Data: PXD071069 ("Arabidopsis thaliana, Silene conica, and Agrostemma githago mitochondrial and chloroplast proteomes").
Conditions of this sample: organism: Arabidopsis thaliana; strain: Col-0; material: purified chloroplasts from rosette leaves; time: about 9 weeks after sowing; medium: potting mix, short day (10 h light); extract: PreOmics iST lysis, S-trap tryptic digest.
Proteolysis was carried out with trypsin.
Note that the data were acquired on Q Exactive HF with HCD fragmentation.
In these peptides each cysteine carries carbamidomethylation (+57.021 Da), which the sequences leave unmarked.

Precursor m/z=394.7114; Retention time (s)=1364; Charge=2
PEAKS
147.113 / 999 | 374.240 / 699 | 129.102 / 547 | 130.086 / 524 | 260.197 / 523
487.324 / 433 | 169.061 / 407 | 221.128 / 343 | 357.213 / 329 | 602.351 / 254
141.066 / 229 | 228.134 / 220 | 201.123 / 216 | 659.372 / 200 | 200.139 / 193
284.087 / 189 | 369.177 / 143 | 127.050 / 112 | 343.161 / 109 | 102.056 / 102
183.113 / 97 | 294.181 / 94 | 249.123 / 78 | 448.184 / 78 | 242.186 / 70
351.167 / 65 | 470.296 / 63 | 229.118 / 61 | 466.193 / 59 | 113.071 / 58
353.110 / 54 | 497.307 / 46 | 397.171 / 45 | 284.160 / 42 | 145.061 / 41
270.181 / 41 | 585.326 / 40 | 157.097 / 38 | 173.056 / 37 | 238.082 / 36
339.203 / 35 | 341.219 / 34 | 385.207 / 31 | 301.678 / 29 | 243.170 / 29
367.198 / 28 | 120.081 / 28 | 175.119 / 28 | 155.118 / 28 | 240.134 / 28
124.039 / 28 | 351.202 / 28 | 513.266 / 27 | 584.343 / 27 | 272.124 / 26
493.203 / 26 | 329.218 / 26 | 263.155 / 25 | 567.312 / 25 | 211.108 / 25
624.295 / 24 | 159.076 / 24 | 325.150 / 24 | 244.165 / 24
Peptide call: EGDLNLK (confidence 0.99)
Formula: C33H57N9O13; Theoretical neutral mass: 787.4076 Da; Error: +0.8 ppm; Backbone bonds with an ion: 6 of 6; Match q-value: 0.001; Measured neutral mass: 787.408 Da; Residues whose order the peaks leave open: none
What each peak is:
102.056,a1
129.102,y1-H2O
130.086,y1-NH3
145.061,int. GD-CO
147.113,y1
159.076,a2
169.061,b2-H2O
173.056,int. GD
200.139,int. LN-CO
201.123,int. DL-CO
228.134,int. LN
229.118,int. DL
242.186,y2-H2O
243.170,y2-NH3
244.165,y4++
260.197,y2
284.087,b3-H2O
301.678,y5++
341.219,int. LNL
343.161,int. DLN
357.213,y3-NH3
374.240,y3
397.171,b4-H2O
470.296,y4-NH3
487.324,y4
584.343,y5-H2O
585.326,y5-NH3
602.351,y5
624.295,b6-H2O
659.372,y6